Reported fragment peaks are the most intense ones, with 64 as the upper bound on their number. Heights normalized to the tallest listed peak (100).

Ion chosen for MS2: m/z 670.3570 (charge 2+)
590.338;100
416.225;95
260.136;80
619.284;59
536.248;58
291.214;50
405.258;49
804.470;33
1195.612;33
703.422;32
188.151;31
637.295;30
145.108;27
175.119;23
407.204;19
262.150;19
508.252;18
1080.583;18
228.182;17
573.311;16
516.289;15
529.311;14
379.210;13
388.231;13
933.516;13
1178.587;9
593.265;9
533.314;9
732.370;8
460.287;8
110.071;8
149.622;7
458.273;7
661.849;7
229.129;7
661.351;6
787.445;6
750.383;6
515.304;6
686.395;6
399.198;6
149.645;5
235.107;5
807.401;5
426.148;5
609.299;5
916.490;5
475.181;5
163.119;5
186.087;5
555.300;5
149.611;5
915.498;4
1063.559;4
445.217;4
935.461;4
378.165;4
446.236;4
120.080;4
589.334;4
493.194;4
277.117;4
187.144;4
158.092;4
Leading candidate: [iTRAQ4plex]-DFETIGQNK[iTRAQ4plex], very high
Mods: an iTRAQ 4-plex tag on the N-terminus and an iTRAQ 4-plex tag on K9
Formula: C53[13C]6H94N14[15N]2O19
Calculated monoisotopic mass: 1338.7023 Da
Precursor mass error: -2.1 ppm
Intensity explained: 68%
Cleavages seen: 8 of 8
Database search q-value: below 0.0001
Taxon: Mus musculus
Neutral mass: 1338.699 Da
Residues the ladder does not order: none
Explained peaks:
590.338;100 <y4>
416.225;95 <?>
260.136;80 <b1>
619.284;59 <b4-18>
536.248;58 <b3>
291.214;50 <y1>
405.258;49 <y2>
804.470;33 <y6>
1195.612;33 <?>
703.422;32 <y5>
188.151;31 <?>
637.295;30 <b4>
145.108;27 <tag ion>
175.119;23 <?>
407.204;19 <b2>
262.150;19 <?>
508.252;18 <a3>
1080.583;18 <y8>
228.182;17 <?>
573.311;16 <y4-17>
516.289;15 <y3-17>
529.311;14 <?>
379.210;13 <a2>
388.231;13 <y2-17>
933.516;13 <y7>
1178.587;9 <?>
593.265;9 <?>
533.314;9 <y3>
732.370;8 <b5-18>
460.287;8 <?>
110.071;8 <?>
149.622;7 <?>
458.273;7 <?>
661.849;7 <precursor-17(2+)>
229.129;7 <?>
661.351;6 <precursor-18(2+)>
787.445;6 <y6-17>
750.383;6 <b5>
515.304;6 <y3-18>
686.395;6 <y5-17>
399.198;6 <?>
149.645;5 <?>
235.107;5 <?>
807.401;5 <b6>
426.148;5 <?>
609.299;5 <a4>
916.490;5 <y7-17>
475.181;5 <?>
163.119;5 <?>
186.087;5 <internal GQ>
555.300;5 <?>
149.611;5 <?>
915.498;4 <y7-18>
1063.559;4 <y8-17>
445.217;4 <?>
935.461;4 <b7>
378.165;4 <internal FET>
446.236;4 <?>
120.080;4 <imm F>
589.334;4 <?>
493.194;4 <?>
277.117;4 <internal FE>
187.144;4 <?>
158.092;4 <internal GQ-28>

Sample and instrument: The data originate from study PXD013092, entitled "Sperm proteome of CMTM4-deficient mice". This one is from Mus musculus. Recorded for this sample: material: sperm; itraq mix: Cmtm4 knockout and wild type. The protein sample was treated with trypsin for digestion. The instrument in this experiment was Q Exactive.